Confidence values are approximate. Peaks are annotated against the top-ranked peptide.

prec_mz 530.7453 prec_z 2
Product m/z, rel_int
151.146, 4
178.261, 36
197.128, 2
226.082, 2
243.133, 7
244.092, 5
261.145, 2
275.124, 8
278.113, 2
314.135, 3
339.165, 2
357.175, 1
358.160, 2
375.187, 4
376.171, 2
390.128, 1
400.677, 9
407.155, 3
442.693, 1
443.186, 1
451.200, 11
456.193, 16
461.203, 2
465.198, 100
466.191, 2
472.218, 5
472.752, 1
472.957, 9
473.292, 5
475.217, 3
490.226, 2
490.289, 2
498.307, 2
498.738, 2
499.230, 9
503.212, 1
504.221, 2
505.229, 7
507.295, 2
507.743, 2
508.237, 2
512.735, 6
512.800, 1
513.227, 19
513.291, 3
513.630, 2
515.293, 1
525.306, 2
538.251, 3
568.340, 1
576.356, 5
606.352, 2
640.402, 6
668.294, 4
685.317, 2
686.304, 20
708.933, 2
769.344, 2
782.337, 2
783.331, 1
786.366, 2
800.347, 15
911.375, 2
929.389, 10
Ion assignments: 261.15 is y2; 375.19 is y3; 538.25 is y4; 685.32 is y5; 786.37 is y6; 275.12 is b2; 376.17 is b3; 686.30 is b5; 800.35 is b6; 400.68 is b6 2+; 929.39 is b7; 465.20 is b7 2+; 243.13 is y2-H2O; 357.18 is y3-H2O; 769.34 is y6-NH3; 358.16 is b3-H2O; 505.23 is b4-H2O; 668.29 is b5-H2O; 782.34 is b6-H2O; 911.38 is b7-H2O; 456.19 is b7-H2O 2+; 226.08 is internal NE-H2O; 244.09 is internal NE; 278.11 is internal YN; 407.16 is internal YNE
Candidate peptides:
#1 HHTFYNEL - secure
Modifications: none
Formula: C49H65N13O14
Calculated mass: 1059.4774 Da
Matched intensity: 59%
Cleavages seen: 6 of 7
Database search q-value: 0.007
Stretches of unproven order: none

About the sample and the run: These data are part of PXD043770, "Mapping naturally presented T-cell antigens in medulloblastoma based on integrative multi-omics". Species: Homo sapiens. The sample: material: brain tumor tissue; clinical group: medulloblastoma; extract: HLA class I immunoprecipitation (W6/32). Proteolytic digestion was not part of the sample preparation. Fragmentation by CID; spectra measured on Orbitrap Fusion Lumos.